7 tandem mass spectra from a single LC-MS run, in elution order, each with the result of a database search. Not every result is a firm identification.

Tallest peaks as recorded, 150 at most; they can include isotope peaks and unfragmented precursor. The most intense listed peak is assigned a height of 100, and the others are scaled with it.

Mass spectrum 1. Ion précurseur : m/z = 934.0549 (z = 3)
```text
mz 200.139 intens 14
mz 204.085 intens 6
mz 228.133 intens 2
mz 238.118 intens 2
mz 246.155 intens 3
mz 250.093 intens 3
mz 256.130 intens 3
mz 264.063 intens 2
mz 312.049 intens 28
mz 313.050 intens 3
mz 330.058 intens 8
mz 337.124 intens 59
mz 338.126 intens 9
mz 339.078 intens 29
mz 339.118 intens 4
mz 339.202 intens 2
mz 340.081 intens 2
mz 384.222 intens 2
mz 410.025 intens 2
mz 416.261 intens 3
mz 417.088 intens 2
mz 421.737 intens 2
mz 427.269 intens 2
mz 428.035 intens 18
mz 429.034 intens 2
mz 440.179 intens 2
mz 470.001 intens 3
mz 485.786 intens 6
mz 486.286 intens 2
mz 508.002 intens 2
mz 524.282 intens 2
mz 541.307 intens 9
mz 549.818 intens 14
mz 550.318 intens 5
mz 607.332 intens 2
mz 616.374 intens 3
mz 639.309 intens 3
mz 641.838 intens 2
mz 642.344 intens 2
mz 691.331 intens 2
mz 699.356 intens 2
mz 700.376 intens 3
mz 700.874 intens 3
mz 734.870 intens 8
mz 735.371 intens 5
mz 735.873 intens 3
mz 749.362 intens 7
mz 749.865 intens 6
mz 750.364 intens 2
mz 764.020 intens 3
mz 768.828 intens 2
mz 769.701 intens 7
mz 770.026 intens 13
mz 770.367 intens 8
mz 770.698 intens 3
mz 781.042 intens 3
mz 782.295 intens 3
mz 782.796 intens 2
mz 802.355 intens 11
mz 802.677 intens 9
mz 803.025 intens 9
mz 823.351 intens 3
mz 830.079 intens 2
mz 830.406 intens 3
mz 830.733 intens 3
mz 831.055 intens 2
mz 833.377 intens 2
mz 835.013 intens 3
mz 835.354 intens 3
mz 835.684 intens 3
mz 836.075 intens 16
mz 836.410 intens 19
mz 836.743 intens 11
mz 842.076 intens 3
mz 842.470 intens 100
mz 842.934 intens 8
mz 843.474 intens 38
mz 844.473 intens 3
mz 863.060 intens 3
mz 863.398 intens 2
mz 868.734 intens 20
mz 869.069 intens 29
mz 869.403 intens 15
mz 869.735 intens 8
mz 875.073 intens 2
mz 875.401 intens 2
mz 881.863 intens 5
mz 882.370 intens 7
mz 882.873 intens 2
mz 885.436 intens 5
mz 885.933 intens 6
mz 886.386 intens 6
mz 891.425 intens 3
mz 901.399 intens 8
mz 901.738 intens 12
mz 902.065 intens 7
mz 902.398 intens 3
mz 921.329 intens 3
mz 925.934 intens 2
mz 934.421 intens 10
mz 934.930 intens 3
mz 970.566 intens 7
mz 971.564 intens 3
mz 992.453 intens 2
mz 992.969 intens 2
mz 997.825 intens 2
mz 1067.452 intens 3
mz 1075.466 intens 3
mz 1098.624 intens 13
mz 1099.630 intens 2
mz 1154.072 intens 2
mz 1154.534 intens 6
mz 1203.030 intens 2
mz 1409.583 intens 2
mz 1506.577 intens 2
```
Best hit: KAPSAS[Phospho]DS[Phospho]DSKADS[Phospho]DGAKPETVAVAR (confidence 80%); KAPS[Phospho]ASDS[Phospho]DSKADS[Phospho]DGAKPETVAVAR (confidence 10%)
Observed mass: 2799.143 Da
Identified fragments (top candidate): 246.155 = y2 | 416.261 = y4 | 616.374 = y6 | 842.470 = y8 | 421.737 = y8(2+) | 970.566 = y9 | 485.786 = y9(2+) | 1098.624 = y11 | 549.818 = y11(2+) | 607.332 = y12(2+) | 891.425 = y17(2+) | 200.139 = b2 | 384.222 = b4 | 228.133 = b5(2+) | 541.307 = y11-NH3(2+) | 641.838 = y13-H3PO4(2+) | 699.356 = y14-H3PO4(2+) | 734.870 = y15-H3PO4(2+) | 524.282 = b6-H3PO4 | 639.309 = b7-H3PO4 | 921.329 = b9-H3PO4 | 901.399 = prec-H3PO4(3+) | 238.118 = internal APS-H2O | 256.130 = internal APS | 486.286 = y9(2+) M+1 | 550.318 = y11(2+) M+1 | 642.344 = y13-H3PO4(2+) M+1 | 735.371 = y15-H3PO4(2+) M+1 | 735.873 = y15-H3PO4(2+) M+2 | 843.474 = y8 M+1 | 844.473 = y8 M+2 | 901.738 = prec-H3PO4(3+) M+1 | 902.065 = prec-H3PO4(3+) M+2 | 902.398 = prec-H3PO4(3+) M+3 | 971.564 = y9 M+1 | 1099.630 = y11 M+1

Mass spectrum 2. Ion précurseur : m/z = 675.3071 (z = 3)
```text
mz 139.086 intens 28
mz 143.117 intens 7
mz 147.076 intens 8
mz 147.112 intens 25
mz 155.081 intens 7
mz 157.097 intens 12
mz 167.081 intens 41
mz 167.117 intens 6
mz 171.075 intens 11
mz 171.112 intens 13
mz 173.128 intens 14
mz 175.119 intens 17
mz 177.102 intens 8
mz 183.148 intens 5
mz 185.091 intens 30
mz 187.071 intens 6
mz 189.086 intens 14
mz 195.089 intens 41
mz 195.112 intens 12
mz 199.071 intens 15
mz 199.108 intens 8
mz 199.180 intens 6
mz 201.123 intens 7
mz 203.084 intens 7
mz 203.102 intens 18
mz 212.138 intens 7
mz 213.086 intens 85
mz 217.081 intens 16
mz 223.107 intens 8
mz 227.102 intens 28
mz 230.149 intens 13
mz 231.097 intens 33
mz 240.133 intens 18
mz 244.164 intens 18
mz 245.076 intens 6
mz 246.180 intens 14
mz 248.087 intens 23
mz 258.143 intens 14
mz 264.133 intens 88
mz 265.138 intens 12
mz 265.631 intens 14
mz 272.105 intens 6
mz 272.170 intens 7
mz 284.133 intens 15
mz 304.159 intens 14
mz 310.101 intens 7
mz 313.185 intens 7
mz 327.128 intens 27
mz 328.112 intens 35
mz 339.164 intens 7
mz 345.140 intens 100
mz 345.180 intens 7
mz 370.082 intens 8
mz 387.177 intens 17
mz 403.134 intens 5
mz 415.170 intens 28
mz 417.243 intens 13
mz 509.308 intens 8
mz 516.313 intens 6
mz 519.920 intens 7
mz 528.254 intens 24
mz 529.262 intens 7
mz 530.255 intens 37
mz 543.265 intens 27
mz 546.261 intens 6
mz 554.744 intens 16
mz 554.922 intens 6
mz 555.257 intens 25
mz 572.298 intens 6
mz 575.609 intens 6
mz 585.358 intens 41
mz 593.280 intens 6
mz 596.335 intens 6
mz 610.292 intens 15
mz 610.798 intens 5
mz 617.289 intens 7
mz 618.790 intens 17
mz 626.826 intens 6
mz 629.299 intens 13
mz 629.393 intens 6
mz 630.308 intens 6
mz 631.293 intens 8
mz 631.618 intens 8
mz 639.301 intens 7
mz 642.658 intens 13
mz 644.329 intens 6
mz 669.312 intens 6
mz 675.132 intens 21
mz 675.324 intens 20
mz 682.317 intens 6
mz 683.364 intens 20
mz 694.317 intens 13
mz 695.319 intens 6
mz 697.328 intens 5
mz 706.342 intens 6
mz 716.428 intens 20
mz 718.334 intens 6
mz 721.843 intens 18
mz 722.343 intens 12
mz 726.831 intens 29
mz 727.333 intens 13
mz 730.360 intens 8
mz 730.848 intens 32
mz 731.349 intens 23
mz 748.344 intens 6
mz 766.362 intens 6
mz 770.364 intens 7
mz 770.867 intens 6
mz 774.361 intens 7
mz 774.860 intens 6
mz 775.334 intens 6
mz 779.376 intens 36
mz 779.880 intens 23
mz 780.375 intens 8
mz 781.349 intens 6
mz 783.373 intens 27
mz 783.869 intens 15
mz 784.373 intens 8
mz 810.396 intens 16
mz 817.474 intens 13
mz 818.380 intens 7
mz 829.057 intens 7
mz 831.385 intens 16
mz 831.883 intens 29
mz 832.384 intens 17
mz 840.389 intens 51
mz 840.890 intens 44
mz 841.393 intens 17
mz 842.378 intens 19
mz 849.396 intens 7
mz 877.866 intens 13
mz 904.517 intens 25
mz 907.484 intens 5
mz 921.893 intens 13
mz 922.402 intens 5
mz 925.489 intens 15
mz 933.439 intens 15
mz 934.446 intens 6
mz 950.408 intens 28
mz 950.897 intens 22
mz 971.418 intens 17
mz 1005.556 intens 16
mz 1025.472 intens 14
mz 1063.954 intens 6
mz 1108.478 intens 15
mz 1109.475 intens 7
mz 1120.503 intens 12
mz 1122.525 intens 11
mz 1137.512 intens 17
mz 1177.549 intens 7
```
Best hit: HGGYKPSDEHKTDLNPDN (confidence 99%)
Calculated mass: 2022.9031 Da
Observed mass: 2022.899 Da
Specificity: one end was not made by the enzyme
Order taken from the database: H1-G2, G3-Y4, P6-D8, D17-N18
Identified fragments: 248.087 = y2 | 345.140 = y3 | 195.089 = b2 | 415.170 = b4 | 543.265 = b5 | 842.378 = b8 | 971.418 = b9 | 1108.478 = b10 | 554.744 = b10(2+) | 618.790 = b11(2+) | 669.312 = b12(2+) | 726.831 = b13(2+) | 783.373 = b14(2+) | 840.389 = b15(2+) | 327.128 = y3-H2O | 328.112 = y3-NH3 | 774.361 = b14-H2O(2+) | 831.385 = b15-H2O(2+) | 831.883 = b15-NH3(2+) | 387.177 = a4 | 313.185 = internal KPS | 694.317 = internal PSDEHK | 695.319 = internal PSDEHK M+1 | 727.333 = b13(2+) M+1 | 774.860 = b14-H2O(2+) M+1 | 783.869 = b14(2+) M+1 | 784.373 = b14(2+) M+2 | 832.384 = b15-NH3(2+) M+1 | 840.890 = b15(2+) M+1 | 841.393 = b15(2+) M+2 | 1109.475 = b10 M+1

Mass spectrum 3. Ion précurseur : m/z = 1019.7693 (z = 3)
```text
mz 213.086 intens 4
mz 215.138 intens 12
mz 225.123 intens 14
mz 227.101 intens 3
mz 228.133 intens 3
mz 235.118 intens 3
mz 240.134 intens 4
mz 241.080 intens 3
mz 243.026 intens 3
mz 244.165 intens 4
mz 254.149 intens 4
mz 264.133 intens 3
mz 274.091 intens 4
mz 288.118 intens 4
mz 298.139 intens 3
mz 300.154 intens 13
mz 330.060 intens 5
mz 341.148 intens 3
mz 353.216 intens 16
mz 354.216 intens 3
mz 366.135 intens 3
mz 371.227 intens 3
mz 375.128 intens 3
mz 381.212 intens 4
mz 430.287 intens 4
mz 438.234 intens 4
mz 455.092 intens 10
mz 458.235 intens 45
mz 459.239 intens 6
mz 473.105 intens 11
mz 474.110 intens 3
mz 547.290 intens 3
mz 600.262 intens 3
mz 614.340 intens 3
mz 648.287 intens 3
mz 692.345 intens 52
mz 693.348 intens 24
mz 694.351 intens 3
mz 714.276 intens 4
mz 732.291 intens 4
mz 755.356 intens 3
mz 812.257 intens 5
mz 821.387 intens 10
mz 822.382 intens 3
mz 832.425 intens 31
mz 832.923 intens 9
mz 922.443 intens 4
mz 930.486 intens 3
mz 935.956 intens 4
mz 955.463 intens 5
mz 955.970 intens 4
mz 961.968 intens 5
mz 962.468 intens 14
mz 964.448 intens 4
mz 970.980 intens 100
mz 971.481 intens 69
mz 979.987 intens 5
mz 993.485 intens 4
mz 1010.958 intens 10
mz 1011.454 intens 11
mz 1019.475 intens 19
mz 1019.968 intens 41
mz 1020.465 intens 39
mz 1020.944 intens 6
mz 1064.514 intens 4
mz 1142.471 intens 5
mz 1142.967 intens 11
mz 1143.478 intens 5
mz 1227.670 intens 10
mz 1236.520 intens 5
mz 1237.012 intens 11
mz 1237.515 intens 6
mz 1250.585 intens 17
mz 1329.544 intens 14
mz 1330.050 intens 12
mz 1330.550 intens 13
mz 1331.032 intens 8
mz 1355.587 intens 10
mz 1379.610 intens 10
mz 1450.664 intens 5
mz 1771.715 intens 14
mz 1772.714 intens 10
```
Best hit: ELGVGETSGPETQGEDDSSC[Carbamidomethyl]SLEPHPADR as its M+1 isotope (confidence 90%)
Calculated mass: 3055.2949 Da
Observed mass: 3056.286 Da (M+1 peak)
Order taken from the database: E1-G3, G5-E6, T7-S8, G9-Q13, G14-D17, S18-L22, P24-H25, P26-R29
Identified fragments: 458.235 = y4 | 692.345 = y6 | 821.387 = y7 | 1355.587 = y12 | 1771.715 = y16 | 1142.471 = y21(2+) | 1236.520 = y23(2+) | 1329.544 = y25(2+) | 300.154 = b3 | 225.123 = b2-H2O | 381.212 = b4-H2O | 438.234 = b5-H2O | 755.356 = b8-H2O | 215.138 = a2 | 288.118 = internal GET | 459.239 = y4 M+1 | 693.348 = y6 M+1 | 694.351 = y6 M+2 | 1142.967 = y21(2+) M+1 | 1143.478 = y21(2+) M+2 | 1237.012 = y23(2+) M+1 | 1237.515 = y23(2+) M+2 | 1330.050 = y25(2+) M+1 | 1330.550 = y25(2+) M+2 | 1772.714 = y16 M+1

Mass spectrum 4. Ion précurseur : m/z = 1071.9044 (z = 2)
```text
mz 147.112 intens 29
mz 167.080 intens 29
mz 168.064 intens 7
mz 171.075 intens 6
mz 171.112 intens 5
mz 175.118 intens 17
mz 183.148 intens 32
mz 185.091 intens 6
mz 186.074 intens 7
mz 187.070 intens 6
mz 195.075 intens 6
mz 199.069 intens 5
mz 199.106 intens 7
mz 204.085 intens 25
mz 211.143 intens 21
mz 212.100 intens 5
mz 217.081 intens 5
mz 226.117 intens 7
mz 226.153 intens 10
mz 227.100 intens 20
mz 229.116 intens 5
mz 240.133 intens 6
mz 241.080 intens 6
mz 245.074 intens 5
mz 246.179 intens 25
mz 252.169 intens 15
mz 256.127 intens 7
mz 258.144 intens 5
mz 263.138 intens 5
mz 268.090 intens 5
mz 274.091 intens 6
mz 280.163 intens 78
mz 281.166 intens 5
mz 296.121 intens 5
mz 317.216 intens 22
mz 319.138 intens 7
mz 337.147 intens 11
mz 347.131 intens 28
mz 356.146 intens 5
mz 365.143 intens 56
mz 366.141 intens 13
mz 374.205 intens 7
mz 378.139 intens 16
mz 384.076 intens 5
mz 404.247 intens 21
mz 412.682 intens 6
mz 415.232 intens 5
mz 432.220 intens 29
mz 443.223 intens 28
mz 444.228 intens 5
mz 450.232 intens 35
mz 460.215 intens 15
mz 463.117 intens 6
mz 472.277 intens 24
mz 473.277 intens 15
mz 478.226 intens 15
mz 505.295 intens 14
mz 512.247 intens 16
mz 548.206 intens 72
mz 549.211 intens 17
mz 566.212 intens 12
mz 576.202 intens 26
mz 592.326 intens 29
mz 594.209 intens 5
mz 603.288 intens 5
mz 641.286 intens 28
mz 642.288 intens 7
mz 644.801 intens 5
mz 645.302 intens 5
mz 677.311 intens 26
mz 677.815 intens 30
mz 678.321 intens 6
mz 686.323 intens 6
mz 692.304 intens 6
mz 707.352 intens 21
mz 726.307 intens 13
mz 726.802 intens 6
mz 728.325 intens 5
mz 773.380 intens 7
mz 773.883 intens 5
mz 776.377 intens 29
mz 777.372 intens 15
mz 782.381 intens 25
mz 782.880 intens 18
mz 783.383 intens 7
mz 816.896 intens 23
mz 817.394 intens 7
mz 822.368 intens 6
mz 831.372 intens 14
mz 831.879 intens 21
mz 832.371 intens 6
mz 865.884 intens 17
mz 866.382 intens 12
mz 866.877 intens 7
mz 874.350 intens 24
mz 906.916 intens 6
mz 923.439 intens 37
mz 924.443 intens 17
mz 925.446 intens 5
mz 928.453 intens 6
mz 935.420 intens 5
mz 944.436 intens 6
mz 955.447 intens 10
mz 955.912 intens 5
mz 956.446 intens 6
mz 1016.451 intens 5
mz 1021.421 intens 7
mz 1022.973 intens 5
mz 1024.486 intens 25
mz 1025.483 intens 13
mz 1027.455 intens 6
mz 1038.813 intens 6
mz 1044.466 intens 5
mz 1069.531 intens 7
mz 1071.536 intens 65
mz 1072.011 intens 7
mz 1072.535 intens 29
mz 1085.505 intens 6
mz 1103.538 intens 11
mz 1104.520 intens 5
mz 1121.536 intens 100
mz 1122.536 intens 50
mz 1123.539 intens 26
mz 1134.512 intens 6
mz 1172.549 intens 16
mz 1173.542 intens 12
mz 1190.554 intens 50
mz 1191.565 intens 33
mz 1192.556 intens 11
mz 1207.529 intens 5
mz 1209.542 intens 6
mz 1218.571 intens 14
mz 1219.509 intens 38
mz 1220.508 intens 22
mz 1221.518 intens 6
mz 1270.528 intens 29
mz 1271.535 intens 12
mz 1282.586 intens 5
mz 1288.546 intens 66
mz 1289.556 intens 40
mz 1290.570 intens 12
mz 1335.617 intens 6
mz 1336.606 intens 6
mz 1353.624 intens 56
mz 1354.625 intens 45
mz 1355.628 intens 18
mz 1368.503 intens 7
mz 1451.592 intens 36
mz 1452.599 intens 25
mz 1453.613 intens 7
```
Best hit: ESS[Phospho]PLYS[Phospho]PTFS[Phospho]DSTSAVK (confidence 60%); ES[Phospho]SPLYS[Phospho]PTFS[Phospho]DSTSAVK (confidence 35%)
Observed mass: 2141.794 Da
Identified fragments (top candidate): 147.112 = y1 | 246.179 = y2 | 317.216 = y3 | 404.247 = y4 | 505.295 = y5 | 592.326 = y6 | 707.352 = y7 | 874.350 = y8 | 1021.421 = y9 | 1219.509 = y11 | 217.081 = b2 | 384.076 = b3 | 594.209 = b5 | 776.377 = y8-H3PO4 | 923.439 = y9-H3PO4 | 1024.486 = y10-H3PO4 | 1121.536 = y11-H3PO4 | 1288.546 = y12-H3PO4 | 1368.503 = y12-H2O | 1451.592 = y13-H3PO4 | 726.307 = y13-H3PO4(2+) | 831.372 = y15-H3PO4(2+) | 199.069 = b2-H2O | 463.117 = b4-H2O | 576.202 = b5-H2O | 240.133 = internal SAV-H2O | 258.144 = internal SAV | 374.205 = internal PLY | 378.139 = internal S[Phospho]PL | 726.802 = y13-H3PO4(2+) M+1 | 831.879 = y15-H3PO4(2+) M+1 | 924.443 = y9-H3PO4 M+1 | 925.446 = y9-H3PO4 M+2 | 1025.483 = y10-H3PO4 M+1 | 1122.536 = y11-H3PO4 M+1 | 1123.539 = y11-H3PO4 M+2 | 1220.508 = y11 M+1 | 1221.518 = y11 M+2 | 1289.556 = y12-H3PO4 M+1 | 1290.570 = y12-H3PO4 M+2 | 1452.599 = y13-H3PO4 M+1 | 1453.613 = y13-H3PO4 M+2

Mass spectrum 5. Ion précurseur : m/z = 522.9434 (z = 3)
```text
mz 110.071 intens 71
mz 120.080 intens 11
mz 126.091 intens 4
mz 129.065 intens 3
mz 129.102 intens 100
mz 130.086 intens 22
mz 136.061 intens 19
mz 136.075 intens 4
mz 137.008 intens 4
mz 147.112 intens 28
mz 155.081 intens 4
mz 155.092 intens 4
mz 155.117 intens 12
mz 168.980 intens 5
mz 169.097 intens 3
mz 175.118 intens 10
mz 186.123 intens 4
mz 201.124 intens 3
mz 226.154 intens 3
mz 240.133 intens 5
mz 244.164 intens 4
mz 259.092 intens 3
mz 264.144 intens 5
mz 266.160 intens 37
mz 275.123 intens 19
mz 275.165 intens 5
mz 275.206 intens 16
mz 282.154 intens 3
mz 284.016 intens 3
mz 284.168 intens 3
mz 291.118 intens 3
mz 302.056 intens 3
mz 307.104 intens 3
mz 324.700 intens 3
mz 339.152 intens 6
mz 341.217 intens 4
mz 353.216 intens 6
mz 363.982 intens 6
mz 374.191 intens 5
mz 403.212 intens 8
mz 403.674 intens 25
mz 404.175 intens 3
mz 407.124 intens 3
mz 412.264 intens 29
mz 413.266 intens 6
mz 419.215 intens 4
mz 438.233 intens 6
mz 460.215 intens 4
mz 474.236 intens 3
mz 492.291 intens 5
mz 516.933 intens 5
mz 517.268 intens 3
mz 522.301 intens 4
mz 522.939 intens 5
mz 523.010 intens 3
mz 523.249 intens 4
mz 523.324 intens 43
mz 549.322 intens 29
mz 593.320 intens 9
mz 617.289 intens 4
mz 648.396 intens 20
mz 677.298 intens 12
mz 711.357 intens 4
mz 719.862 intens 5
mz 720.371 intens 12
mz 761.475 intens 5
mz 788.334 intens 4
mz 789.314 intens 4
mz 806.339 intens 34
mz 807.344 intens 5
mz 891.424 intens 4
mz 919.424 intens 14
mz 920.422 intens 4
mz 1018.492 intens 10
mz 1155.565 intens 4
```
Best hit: KH[Oxidation]HEEEIVHHKK (confidence 65%); KHH[Oxidation]EEEIVHHKK (confidence 10%); none of these (confidence 25%)
Observed mass: 1565.808 Da
Identified fragments (top candidate): 147.112 = y1 | 275.206 = y2 | 412.264 = y3 | 549.322 = y4 | 275.165 = y4(2+) | 648.396 = y5 | 324.700 = y5(2+) | 761.475 = y6 | 719.862 = y11(2+) | 282.154 = b2 | 419.215 = b3 | 677.298 = b5 | 339.152 = b5(2+) | 806.339 = b6 | 403.674 = b6(2+) | 919.424 = b7 | 460.215 = b7(2+) | 1018.492 = b8 | 129.102 = y1-H2O | 130.086 = y1-NH3 | 264.144 = b2-H2O | 788.334 = b6-H2O | 789.314 = b6-NH3 | 891.424 = a7 | 516.933 = prec-H2O(3+) | 522.939 = prec(3+) | 259.092 = internal EE | 266.160 = internal HK | 275.123 = internal HH | 291.118 = internal H[Oxidation]H | 374.191 = internal VHH | 110.071 = immonium H | 404.175 = b6(2+) M+1 | 413.266 = y3 M+1 | 517.268 = prec-H2O(3+) M+1 | 807.344 = b6 M+1 | 920.422 = b7 M+1

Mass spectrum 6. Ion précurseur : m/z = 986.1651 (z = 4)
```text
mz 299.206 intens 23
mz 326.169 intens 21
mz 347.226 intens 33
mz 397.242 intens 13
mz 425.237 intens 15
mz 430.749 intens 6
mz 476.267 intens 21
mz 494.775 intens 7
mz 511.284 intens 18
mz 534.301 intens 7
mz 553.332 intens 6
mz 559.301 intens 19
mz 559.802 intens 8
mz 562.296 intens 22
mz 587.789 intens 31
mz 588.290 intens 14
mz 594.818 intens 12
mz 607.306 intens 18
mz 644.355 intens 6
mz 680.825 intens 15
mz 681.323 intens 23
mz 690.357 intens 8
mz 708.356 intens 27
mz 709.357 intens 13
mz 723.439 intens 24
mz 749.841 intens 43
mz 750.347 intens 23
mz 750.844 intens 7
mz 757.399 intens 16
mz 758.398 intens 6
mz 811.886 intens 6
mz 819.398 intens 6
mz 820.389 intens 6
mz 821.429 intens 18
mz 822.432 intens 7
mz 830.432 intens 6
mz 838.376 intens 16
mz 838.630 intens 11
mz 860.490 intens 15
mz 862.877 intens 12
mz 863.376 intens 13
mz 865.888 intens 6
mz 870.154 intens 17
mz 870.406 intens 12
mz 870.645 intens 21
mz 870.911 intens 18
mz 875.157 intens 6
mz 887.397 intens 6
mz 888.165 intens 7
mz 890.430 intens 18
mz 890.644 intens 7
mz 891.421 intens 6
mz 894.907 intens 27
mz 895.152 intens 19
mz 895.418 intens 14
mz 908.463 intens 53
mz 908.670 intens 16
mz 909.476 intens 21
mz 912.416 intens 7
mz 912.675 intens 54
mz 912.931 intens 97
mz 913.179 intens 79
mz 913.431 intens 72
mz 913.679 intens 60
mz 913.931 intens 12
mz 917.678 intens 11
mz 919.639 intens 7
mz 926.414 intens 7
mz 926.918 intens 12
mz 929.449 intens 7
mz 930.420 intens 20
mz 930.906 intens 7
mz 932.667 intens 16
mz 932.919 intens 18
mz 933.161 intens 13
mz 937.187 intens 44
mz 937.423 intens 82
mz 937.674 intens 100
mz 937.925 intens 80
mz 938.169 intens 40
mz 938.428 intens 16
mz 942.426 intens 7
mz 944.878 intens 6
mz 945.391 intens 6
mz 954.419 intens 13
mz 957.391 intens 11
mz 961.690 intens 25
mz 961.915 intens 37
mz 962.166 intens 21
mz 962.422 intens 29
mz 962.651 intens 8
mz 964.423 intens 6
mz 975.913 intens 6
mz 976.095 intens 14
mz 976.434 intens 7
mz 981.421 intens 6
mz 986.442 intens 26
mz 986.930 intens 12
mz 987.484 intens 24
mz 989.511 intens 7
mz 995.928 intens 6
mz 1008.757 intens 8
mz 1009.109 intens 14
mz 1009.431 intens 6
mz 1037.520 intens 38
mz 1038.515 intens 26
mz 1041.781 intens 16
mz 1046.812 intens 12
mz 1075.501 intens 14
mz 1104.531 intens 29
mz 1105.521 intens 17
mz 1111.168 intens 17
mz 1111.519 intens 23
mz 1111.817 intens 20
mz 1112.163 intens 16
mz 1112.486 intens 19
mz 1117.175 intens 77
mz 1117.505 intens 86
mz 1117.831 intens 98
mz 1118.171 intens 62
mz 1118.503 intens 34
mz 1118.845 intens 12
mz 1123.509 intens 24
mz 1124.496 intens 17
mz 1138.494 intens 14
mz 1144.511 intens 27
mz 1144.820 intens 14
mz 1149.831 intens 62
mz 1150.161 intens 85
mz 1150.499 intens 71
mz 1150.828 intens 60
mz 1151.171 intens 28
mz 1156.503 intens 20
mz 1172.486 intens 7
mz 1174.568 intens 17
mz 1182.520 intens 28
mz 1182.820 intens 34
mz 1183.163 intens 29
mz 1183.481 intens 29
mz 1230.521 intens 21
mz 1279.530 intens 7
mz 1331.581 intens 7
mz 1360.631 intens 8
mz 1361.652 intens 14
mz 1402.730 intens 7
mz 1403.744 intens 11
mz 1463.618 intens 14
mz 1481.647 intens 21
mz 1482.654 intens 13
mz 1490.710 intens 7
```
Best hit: VAKPDLVHQEAVDKEES[Phospho]YES[Phospho]S[Phospho]GEHESLTMESLK (confidence 45%); VAKPDLVHQEAVDKEES[Phospho]Y[Phospho]ESS[Phospho]GEHESLTMESLK (confidence 20%); VAKPDLVHQEAVDKEES[Phospho]Y[Phospho]ES[Phospho]SGEHESLTMESLK (confidence 15%); VAKPDLVHQEAVDKEESY[Phospho]ES[Phospho]S[Phospho]GEHESLTMESLK (confidence 15%)
Observed mass: 3940.631 Da
Identified fragments (top candidate): 347.226 = y3 | 476.267 = y4 | 607.306 = y5 | 708.356 = y6 | 821.429 = y7 | 908.463 = y8 | 1037.520 = y9 | 1174.568 = y10 | 587.789 = y10(2+) | 1360.631 = y12 | 680.825 = y12(2+) | 299.206 = b3 | 511.284 = b5 | 723.439 = b7 | 860.490 = b8 | 430.749 = b8(2+) | 494.775 = b9(2+) | 559.301 = b10(2+) | 594.818 = b11(2+) | 644.355 = b12(2+) | 1402.730 = b13 | 830.432 = b15(2+) | 1124.496 = b19(2+) | 690.357 = y6-H2O | 944.878 = y16-H3PO4(2+) | 757.399 = b14-NH3(2+) | 929.449 = b17-H3PO4(2+) | 1075.501 = b19-H3PO4(2+) | 326.169 = internal PDL | 425.237 = internal PDLV | 562.296 = internal PDLVH | 559.802 = b10(2+) M+1 | 588.290 = y10(2+) M+1 | 681.323 = y12(2+) M+1 | 709.357 = y6 M+1 | 822.432 = y7 M+1 | 1038.515 = y9 M+1 | 1403.744 = b13 M+1

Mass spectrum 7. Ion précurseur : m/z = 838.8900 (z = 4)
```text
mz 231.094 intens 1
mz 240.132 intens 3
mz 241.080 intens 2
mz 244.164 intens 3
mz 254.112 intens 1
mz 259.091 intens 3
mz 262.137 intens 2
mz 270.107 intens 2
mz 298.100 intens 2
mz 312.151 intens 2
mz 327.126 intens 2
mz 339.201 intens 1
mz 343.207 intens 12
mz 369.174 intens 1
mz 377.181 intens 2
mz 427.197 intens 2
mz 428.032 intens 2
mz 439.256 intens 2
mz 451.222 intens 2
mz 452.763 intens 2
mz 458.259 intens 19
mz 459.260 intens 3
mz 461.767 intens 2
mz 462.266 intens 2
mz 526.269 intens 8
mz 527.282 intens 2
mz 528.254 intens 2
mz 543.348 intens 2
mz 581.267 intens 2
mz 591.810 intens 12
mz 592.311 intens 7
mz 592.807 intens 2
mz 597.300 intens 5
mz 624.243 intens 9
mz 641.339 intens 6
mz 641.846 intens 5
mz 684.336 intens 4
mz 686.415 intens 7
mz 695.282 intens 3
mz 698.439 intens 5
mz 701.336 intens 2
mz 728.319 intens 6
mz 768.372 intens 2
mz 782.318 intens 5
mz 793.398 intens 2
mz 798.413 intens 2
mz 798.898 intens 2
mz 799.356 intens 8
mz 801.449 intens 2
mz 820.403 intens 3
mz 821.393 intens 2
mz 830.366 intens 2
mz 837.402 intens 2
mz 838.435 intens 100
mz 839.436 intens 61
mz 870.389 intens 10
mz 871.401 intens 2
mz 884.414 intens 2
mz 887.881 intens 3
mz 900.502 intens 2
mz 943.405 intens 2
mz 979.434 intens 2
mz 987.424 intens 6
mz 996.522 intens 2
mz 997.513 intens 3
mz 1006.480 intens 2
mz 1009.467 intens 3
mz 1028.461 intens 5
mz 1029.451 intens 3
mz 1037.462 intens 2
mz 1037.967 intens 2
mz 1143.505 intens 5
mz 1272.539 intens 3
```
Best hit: KLETLLHSMEVAQN[Deamidated]GMAKEDGTGESAGGS[Phospho]PAR (confidence 85%); none of these (confidence 15%)
Calculated mass: 3351.5112 Da
Observed mass: 3351.531 Da
Order taken from the database: K1-L6, H7-S8, A12-N14, G15-E24, G27-S29, P30-R32
Identified fragments: 343.207 = y3 | 624.243 = y6 | 695.282 = y7 | 782.318 = y8 | 698.439 = b6 | 461.767 = b8(2+) | 527.282 = b9(2+) | 591.810 = b10(2+) | 641.339 = b11(2+) | 798.413 = b14(2+) | 526.269 = y6-H3PO4 | 597.300 = y7-H3PO4 | 684.336 = y8-H3PO4 | 870.389 = y10-H3PO4 | 1028.461 = y12-H3PO4 | 1143.505 = y13-H3PO4 | 1272.539 = y14-H3PO4 | 830.366 = y18-H3PO4(2+) | 887.881 = y19-H3PO4(2+) | 987.424 = y21-H3PO4(2+) | 452.763 = b8-H2O(2+) | 231.094 = internal ET | 462.266 = b8(2+) M+1 | 592.311 = b10(2+) M+1 | 592.807 = b10(2+) M+2 | 641.846 = b11(2+) M+1

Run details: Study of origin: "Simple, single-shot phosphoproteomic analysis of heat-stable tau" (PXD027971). Species listed for the study: Macaca mulatta and Rattus norvegicus. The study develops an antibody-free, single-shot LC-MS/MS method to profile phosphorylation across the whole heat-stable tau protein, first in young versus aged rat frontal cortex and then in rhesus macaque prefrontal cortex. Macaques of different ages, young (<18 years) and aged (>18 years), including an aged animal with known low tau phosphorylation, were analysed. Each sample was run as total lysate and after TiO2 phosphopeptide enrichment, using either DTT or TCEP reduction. Sample details: material: dorsolateral prefrontal cortex; time: 7 years of age; age group: young; extract: heat-stable fraction, TiO2 phosphopeptide enrichment. The proteins were cleaved with trypsin. Measurements were performed with Q Exactive as the instrument.